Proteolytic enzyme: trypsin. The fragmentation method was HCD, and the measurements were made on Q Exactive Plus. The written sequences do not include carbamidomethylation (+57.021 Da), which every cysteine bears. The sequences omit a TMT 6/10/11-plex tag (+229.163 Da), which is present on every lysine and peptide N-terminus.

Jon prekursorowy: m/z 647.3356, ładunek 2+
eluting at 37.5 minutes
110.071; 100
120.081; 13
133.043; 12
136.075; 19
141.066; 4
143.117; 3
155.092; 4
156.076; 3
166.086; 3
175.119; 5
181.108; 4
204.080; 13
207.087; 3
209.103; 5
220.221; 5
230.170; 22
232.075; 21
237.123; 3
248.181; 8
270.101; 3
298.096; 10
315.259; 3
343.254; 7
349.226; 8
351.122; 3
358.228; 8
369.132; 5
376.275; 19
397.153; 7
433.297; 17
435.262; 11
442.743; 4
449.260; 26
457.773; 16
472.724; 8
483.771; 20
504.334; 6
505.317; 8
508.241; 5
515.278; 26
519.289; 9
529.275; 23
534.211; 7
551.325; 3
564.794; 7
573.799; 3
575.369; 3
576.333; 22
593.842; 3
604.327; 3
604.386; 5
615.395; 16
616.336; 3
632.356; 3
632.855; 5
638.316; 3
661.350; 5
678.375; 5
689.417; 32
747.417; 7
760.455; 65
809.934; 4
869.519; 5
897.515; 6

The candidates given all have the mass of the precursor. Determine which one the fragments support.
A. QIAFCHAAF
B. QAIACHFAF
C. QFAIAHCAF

Choice C (QFAIAHCAF).

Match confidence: 99%
Peak identities: imm. H at 110.071, imm. F at 120.081, imm. C(cam) at 133.043, y1 at 166.086, int AH-CO at 181.108, int CA-CO at 204.080, int AH at 209.103, tag ion at 230.170, int CA at 232.075, y2 at 237.123, int HC-CO at 270.101, int HC at 298.096, b1 at 358.228, int AHC at 369.132, y3 at 397.153, b6(2+) at 449.260, b7(2+) at 529.275, y4 at 534.211, b8(2+) at 564.794, b3 at 576.333, b4 at 689.417, b5 at 760.455, a6 at 869.519, b6 at 897.515